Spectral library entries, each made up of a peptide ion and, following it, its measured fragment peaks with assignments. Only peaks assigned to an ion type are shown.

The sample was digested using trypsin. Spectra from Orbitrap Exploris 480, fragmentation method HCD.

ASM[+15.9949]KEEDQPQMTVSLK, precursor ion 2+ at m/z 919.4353
```text
- 887.44	999 p-CH4SO^2+
- 903.50	617 y8
- 347.23	366 y3
- 910.44	360 p-H2O^2+
- 1404.67	300 y12
- 129.10	275 y1-H2O
- 1275.62	268 y11
- 1031.55	264 y9
- 807.32	235 b7
- 1146.58	199 y10
- 935.38	197 b8
- 147.11	166 y1
- 547.34	163 y5
- 766.88	144 y13^2+
- 1014.53	127 y9-NH3
- 840.40	126 y14^2+
- 563.25	125 b5
- 446.29	99 y4
- 743.32	99 b7-CH4SO
- 692.29	98 b6
- 871.38	94 b8-CH4SO
- 678.38	92 y6
- 260.20	88 y2
- 276.14	83 int(M[+15.9949]K)
- 1532.75	80 y13
- 1491.65	75 b13
- 499.25	71 b5-CH4SO
- 306.11	63 b3
```
ID confidence: confident

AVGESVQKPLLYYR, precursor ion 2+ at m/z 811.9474
```text
- 824.47	999 y6
- 1080.62	529 y8
- 726.90	491 y12^2+
- 952.56	409 y7
- 1266.72	250 y10
- 143.12	231 a2
- 633.86	207 y10^2+
- 426.20	167 b5-H2O
- 1452.79	164 y12
- 175.12	143 y1
- 171.11	142 b2
- 501.24	133 y3
- 228.13	119 b3
- 444.21	116 b5
- 338.18	81 y2
- 274.10	81 int(GES)
- 257.16	80 int(QK)
- 357.17	79 b4
```
ID confidence: confident

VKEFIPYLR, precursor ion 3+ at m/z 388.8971
```text
- 548.32	999 y4
- 120.08	784 immonium F
- 136.08	587 immonium Y
- 274.66	414 y4^2+
- 451.27	300 y3
- 175.12	200 y1
- 288.20	136 y2
- 504.28	127 b4
- 531.29	89 y4-NH3
```
ID confidence: confident

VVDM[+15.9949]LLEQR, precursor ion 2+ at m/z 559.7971
```text
- 171.15	999 a2
- 920.45	894 y7
- 856.45	749 y7-CH4SO
- 175.12	556 y1
- 101.07	380 immonium Q
- 545.30	363 y4
- 658.39	362 y5
- 199.14	285 b2
- 432.22	256 y3
- 805.42	224 y6
- 102.05	218 immonium E
```
ID confidence: confident

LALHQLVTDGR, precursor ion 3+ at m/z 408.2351
```text
- 232.14	999 y2
- 448.22	888 y4
- 347.17	843 y3
- 463.25	519 y8^2+
- 788.43	503 y7
- 555.31	398 y10^2+
- 547.28	376 y5
- 157.13	372 a2
- 660.37	351 y6
- 110.07	339 immonium H
- 563.33	337 b5
- 676.41	308 b6
- 175.12	205 y1
- 322.19	188 int(ALH)
- 185.13	188 b2
- 519.79	140 y9^2+
```
ID confidence: confident